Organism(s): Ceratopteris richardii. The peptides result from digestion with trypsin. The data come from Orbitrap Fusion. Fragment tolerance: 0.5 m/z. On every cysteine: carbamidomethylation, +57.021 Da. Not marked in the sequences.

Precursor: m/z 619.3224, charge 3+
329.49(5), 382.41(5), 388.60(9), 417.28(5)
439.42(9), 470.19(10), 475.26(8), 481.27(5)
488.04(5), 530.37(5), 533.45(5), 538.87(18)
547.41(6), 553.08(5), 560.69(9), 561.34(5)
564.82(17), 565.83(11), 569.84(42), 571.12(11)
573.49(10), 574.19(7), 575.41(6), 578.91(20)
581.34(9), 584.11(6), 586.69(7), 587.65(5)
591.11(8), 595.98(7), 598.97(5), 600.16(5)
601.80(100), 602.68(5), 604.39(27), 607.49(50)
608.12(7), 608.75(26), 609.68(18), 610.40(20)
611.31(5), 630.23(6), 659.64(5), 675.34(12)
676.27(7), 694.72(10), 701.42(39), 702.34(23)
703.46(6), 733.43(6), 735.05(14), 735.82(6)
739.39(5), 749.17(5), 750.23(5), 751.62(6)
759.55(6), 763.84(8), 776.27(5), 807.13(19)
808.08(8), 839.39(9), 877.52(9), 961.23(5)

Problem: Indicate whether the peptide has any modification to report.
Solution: Nope.

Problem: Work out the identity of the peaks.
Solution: y(4) = 475.26, y(5) +E = 604.39, y(6) +A = 675.34, y(8) +TT = 877.52, y(8) 2+ = 439.42, y(14) 2+ = 735.05, y(15) 2+ +G = 763.84, y(16) 2+ +S = 807.13, b(6)-NH3 = 581.34

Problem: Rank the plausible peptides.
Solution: ENSGPLKPGVTTAENSVR - 0.99